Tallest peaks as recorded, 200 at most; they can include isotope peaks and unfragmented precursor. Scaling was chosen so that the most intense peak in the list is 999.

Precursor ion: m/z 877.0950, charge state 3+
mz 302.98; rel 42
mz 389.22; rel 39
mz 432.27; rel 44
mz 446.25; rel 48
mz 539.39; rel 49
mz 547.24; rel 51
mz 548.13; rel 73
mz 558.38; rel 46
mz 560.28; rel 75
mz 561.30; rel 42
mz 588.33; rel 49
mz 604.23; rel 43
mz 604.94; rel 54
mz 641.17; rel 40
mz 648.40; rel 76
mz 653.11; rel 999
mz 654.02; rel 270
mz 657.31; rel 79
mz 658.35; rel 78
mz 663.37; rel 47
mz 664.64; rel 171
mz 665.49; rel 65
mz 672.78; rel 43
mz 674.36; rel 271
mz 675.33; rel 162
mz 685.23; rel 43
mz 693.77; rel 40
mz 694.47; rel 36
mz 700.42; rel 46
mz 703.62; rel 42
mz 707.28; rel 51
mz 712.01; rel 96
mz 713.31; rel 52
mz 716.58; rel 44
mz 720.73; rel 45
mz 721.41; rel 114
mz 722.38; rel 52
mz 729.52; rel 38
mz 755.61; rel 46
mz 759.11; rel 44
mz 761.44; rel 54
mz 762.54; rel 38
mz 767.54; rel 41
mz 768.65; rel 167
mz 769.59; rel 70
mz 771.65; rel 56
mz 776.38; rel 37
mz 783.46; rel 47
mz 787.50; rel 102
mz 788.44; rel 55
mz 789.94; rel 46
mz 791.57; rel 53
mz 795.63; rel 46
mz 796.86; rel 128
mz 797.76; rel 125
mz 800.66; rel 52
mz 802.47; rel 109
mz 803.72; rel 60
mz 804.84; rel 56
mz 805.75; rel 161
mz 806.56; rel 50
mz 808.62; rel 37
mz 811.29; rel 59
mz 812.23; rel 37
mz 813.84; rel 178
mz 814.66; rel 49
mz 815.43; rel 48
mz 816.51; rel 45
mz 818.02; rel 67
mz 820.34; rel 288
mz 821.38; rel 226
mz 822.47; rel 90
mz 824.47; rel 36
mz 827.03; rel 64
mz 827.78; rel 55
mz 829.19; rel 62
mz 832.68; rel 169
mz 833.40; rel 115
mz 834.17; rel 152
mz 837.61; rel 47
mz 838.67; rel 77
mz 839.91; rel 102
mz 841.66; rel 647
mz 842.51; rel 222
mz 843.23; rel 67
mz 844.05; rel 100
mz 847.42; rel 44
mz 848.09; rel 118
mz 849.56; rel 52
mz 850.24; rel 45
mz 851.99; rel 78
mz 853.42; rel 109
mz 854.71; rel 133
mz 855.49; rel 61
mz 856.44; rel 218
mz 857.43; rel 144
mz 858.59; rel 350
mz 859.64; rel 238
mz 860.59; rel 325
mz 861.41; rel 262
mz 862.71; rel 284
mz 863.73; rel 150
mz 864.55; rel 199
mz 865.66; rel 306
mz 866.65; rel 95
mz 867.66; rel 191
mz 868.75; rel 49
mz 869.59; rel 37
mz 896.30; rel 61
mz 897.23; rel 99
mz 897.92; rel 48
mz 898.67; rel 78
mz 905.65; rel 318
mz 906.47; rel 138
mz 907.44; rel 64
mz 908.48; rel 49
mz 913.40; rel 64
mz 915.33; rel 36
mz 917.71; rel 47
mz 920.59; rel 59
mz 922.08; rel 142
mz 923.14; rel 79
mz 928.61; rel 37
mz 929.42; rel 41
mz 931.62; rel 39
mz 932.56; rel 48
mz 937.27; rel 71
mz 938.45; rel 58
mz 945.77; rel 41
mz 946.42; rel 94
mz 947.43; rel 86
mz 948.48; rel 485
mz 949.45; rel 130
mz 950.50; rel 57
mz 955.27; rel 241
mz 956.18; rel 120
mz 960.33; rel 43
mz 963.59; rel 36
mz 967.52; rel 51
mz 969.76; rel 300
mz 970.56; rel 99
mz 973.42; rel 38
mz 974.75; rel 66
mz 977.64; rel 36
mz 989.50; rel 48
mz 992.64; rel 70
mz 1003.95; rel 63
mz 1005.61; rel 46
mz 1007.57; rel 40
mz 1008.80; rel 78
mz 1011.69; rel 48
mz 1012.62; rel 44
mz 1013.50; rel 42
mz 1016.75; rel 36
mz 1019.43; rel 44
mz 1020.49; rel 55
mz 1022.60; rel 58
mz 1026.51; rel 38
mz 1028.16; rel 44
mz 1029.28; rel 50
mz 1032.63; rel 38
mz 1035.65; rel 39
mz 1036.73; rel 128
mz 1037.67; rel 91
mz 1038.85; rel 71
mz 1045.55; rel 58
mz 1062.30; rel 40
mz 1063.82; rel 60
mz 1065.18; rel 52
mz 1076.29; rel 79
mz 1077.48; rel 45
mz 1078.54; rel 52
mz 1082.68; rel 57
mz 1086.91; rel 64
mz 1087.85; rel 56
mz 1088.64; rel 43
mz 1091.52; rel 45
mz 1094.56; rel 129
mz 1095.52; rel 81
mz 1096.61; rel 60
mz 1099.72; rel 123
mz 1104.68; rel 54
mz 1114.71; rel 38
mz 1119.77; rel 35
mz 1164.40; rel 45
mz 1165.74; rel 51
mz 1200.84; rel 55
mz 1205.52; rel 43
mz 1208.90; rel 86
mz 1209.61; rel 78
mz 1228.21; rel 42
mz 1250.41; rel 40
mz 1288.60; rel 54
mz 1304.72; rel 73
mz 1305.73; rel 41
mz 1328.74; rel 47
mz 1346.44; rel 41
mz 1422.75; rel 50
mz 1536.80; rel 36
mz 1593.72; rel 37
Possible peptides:
#1 VIDETYVQPDYVLGYSLNQEQR (0.99)
Bond coverage: 13 of 21
Order taken from the database: V1-I2, D3-T5, D10-V12, Y15-S16, E20-R22
Assigned peaks: y3 = 432.27; b5 = 558.38; y4 = 560.28; y5 = 674.36; b12(2+) = 712.01; b6 = 721.41; b6+i = 722.38; b13(2+) = 768.65; y6 = 787.50; y6+i = 788.44; b14(2+) = 796.86; b7-H2O = 802.47; b7 = 820.34; y14(2+) = 841.66; y7-H2O = 856.44; y7-H2O+i = 857.43; y15(2+) = 905.65; b16(2+) = 922.08; b8 = 948.48; b8+i = 949.45; y16(2+) = 955.27; b17-H2O(2+) = 969.76; y17(2+) = 1036.73; b9 = 1045.55; y9 = 1094.56; y9+i = 1095.52; b19(2+) = 1099.72; y20(2+) = 1208.90; b12 = 1422.75

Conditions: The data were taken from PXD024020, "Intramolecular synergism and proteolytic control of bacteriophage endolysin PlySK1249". Species in the dataset: Streptococcus agalactiae FSL S3-026 and Streptococcus dysgalactiae subsp. equisimilis SK1249. The digesting enzyme was trypsin. Fragments were measured at unit resolution, so match them within 0.5 m/z.